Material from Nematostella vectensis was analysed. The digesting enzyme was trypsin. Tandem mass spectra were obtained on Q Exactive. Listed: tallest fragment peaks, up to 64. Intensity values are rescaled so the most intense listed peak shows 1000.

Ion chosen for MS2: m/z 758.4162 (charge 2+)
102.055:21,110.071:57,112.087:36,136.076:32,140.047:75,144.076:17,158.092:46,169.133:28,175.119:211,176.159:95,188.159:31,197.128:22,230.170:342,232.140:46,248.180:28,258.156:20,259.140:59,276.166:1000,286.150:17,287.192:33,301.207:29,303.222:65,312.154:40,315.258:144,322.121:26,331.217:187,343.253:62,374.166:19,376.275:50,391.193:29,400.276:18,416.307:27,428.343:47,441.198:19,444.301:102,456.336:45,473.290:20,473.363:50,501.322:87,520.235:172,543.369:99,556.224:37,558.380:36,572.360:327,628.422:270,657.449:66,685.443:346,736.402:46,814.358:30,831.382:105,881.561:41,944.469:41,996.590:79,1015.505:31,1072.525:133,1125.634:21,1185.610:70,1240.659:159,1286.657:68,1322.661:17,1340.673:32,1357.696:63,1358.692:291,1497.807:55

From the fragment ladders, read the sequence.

Taking the precursor at m/z 758.4162 with its charge of 2+, we get a neutral mass of 1514.818 Da.

y ladder, starting at 19.018 for water plus a proton, read from the C-terminus:
y1 175.119: +156.101 = R
y2 276.166: +101.047 = T
y3 391.193: +115.027 = D
y4 520.235: +129.042 = E
y 831.382: +311.147 = an unresolved gap
y 944.469: +113.087 = L/I
y 1015.505: +71.036 = A
y 1072.525: +57.020 = G
y 1185.610: +113.085 = L/I
From the final y ion to the full peptide (MH+): 330.22 = T with the terminal +229.16

b ladder, read from the N-terminal end, beginning with a proton (1.007):
b1 331.217: +330.210 = T with the terminal +229.16
b2 444.301: +113.084 = L/I
b3 501.322: +57.021 = G
b4 572.360: +71.038 = A
b5 685.443: +113.083 = L/I
b7 881.561: +196.118 = perhaps P + V (order unknown)
b8 996.590: +115.029 = D
b9 1125.634: +129.044 = E
b10 1240.659: +115.025 = D
From the last b ion to the whole peptide (MH+, less water): 257.16 = perhaps R + T (order unknown)

Result: (tmt)-TLGAL[196.118 Da]DEDTR, incomplete where a mass is shown. L is written for L/I.

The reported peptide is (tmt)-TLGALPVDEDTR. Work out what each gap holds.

196.118: PV, 196.121 by calculation
The peptide's calculated mass is 1514.814 Da.

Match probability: 99%
Fragment matches: 102.055 = immonium E, 112.087 = immonium R-NH3, 158.092 = y1-NH3, 169.133 = internal-PV-CO, 175.119 = y1, 197.128 = internal-PV, 230.170 = intact tag, 258.156 = y2-H2O, 259.140 = y2-NH3, 276.166 = y2, 303.222 = a1, 312.154 = internal-PVD, 331.217 = b1, 374.166 = y3-NH3, 391.193 = y3, 416.307 = a2, 441.198 = internal-PVDE, 444.301 = b2, 501.322 = b3, 520.235 = y4, 556.224 = internal-PVDED, 572.360 = b4, 657.449 = a5, 685.443 = b5, 814.358 = y7-NH3, 831.382 = y7, 881.561 = b7, 944.469 = y8, 996.590 = b8, 1015.505 = y9, 1072.525 = y10, 1125.634 = b9, 1185.610 = y11, 1240.659 = b10